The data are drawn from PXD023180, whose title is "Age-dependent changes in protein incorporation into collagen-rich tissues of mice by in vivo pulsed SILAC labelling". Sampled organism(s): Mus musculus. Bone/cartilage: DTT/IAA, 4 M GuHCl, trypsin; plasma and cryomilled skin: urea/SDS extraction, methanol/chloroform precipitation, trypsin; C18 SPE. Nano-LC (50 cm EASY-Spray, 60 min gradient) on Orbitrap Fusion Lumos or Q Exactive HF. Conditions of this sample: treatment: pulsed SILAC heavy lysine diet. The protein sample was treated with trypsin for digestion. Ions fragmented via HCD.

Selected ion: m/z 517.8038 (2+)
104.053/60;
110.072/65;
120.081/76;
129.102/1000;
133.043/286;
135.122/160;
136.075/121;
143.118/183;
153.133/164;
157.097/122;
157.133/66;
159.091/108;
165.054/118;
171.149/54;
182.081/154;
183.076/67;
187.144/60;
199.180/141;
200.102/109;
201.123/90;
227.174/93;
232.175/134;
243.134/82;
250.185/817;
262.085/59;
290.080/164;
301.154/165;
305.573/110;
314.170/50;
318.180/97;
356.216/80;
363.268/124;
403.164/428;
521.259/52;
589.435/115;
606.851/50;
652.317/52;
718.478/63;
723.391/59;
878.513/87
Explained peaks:
mz,ion
153.133,y1
250.185,y2
363.268,y3
589.435,y5
718.478,y6
878.513,y7
157.097,b2
135.122,y1-18
232.175,y2-18
129.102,a2
199.180,int(LL-28)
227.174,int(LL)
243.134,int(EL)
262.085,int(C[+57.0215]E-28)
290.080,int(C[+57.0215]E)
356.216,int(ELL)
403.164,int(C[+57.0215]EL)
133.043,imm. C(cam)
Putative peptide: GVC[+57.0215]ELLIPK[+6.0201] (near certain)
Chemical formula: C40[13C]6H81N11O13S
Explained intensity: 68%
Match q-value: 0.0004
Protein: Myomesin 2 (Myom2, Q14BI5)
Location: 1181-1189
Taxon: Mus musculus
Residues whose order the peaks leave open: G1-V2